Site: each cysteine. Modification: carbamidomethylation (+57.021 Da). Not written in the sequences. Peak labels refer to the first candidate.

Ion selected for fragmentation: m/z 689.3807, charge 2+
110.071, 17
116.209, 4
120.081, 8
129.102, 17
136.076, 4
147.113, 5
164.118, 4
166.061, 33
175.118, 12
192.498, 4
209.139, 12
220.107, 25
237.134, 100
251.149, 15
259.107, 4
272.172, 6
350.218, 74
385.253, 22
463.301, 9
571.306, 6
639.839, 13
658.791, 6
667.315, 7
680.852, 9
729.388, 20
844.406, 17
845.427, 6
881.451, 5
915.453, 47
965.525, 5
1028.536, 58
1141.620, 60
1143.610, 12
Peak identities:
175.118,y1 +R
272.172,y2 +P
385.253,y3 +L
729.388,y7
844.406,y8 +D
915.453,y9 +A
1028.536,y10 +I
1141.620,y11 +L
571.306,y11^2
639.839,y12^2 +H
237.134,b2 +VH
350.218,b3 +L
463.301,b4 +I
209.139,a2
251.149,int(HL)
110.071,imm(H)
Plausible peptides:
* VHLIADSAADLPR: 0.99
Precursor mass error: +4.1 ppm
Explained intensity: 76%
Bonds covered: 9 of 12
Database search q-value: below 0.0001
From protein: DegV family protein (BATR1942_03170, A0ABM5LUK0)
Position in protein: 3-15
Taxon: Bacillus atrophaeus
Observed mass: 1376.747 Da
Order not fixed by the main ion series: S7-D10

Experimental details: Sample origin: Bacillus atrophaeus ATCC 9372. Sample conditions: strain: ATCC 9372; material: spores; extract: SDS-PAGE single band, trypsin digest. The proteins underwent trypsin digestion. Spectra were acquired on Q Exactive HF.